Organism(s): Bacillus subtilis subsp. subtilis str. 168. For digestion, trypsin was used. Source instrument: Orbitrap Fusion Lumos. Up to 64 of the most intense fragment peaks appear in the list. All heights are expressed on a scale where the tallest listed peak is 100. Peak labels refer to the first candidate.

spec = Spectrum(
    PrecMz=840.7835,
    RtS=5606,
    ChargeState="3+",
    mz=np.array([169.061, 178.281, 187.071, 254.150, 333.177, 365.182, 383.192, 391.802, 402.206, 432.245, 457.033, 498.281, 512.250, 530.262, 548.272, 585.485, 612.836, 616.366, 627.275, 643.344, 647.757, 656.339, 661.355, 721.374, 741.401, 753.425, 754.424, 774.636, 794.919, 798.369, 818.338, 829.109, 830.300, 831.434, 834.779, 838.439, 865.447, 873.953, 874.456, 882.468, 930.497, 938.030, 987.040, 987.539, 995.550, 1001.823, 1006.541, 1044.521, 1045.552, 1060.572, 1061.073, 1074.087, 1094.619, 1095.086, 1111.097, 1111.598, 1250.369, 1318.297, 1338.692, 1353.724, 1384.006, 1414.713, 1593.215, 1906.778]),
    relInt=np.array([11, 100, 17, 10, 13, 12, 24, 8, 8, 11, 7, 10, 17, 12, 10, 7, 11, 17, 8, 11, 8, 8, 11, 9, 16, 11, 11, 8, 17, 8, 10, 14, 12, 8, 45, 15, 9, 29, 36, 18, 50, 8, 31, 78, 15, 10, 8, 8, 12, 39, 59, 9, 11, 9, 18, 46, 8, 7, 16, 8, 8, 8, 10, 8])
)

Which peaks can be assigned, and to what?
y19^2+ 13C (1061.073) | y17^2+ (930.497) | y20^2+ 13C (1111.598) | parent-H2O^3+ (834.779) | y19^2+ (1060.572) | y16^2+ 13C (874.456) | y18^2+ (987.040) | y16^2+ (873.953) | b4-H2O (383.192) | y20^2+ (1111.097) | y8 (882.468) | y6 (616.366) | b2 (187.071) | y14^2+ (794.919) | y12 (1338.692) | y15^2+ (838.439) | y9 (995.550) | y3 (333.177) | b5-H2O (530.262) | b6-H2O (643.344) | b6 (661.355) | y4 (432.245) | y10 (1094.619) | b2-H2O (169.061) | y7 (753.425) | y9^2+ (498.281) | b5 (548.272) | y8-NH3 (865.447)

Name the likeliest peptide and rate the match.
EGLTFILASHLDEVLEHALVGEK [99%]

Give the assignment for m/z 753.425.
Peak at m/z 753.425, assigned y7: the last 7 residues (HALVGEK), charge 1+.

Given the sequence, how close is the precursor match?
The theoretical m/z is 840.7830, which gives an error of +0.6 ppm.

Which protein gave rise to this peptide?
Lon protease 1 (lon1, P37945), residues 751 to 773.

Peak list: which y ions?
y3, y4, y6, y7, y8, y9, y10, y12, y14, y15, y16, y17, y18, y19 and y20.